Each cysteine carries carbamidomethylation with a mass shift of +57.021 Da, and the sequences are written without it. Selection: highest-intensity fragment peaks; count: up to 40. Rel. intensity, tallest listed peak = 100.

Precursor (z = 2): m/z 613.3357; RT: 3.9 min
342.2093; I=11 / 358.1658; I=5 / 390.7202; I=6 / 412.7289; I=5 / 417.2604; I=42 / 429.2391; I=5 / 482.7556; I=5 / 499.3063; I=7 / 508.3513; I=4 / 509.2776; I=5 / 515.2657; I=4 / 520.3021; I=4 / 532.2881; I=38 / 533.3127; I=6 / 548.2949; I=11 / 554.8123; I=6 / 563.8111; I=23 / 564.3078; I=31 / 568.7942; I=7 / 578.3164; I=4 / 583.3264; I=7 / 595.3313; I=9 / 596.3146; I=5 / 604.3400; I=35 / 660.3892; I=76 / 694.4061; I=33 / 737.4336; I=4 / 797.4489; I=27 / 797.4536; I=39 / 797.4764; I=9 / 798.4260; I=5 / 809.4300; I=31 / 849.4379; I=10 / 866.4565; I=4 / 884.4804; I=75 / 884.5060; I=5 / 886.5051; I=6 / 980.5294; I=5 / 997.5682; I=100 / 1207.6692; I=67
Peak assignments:
y(4) 417.26
y(5) +D 532.29
y(6) +K 660.39
y(7) +H 797.45
y(8) +S 884.48
y(9) +L 997.57
y(10) 2+ +E 563.81
b(3) +VEL 342.21
b(4) +S 429.24
b(6) +HK 694.41
b(7) +D 809.43
y(5)-NH3 515.27
y(7)-NH3 2+ 390.72
y(9)-NH3 980.53
y(10)-H2O 2+ 554.81
b(5)-H2O 548.29
precursor-H2O 2+ 604.34
y(10) 2+ isotope 564.31
What it could be:
  VELSHKDKGGR [very high, 99%]
Calculated monoisotopic mass: 1224.6575 Da
Mass error: -0.5 ppm
Cleavages seen: 7 of 10

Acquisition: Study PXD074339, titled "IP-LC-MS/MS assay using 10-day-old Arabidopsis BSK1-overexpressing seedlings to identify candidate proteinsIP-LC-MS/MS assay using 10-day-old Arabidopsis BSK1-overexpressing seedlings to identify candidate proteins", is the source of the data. Sample organism: Arabidopsis thaliana. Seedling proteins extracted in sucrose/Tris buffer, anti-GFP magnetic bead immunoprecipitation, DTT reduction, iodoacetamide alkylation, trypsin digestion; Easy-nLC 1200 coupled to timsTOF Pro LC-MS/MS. Sample conditions: material: seedlings; time: 10 days; extract: anti-GFP immunoprecipitation. Proteins were digested with trypsin. Spectra were acquired by CID fragmentation; the instrument was timsTOF Pro.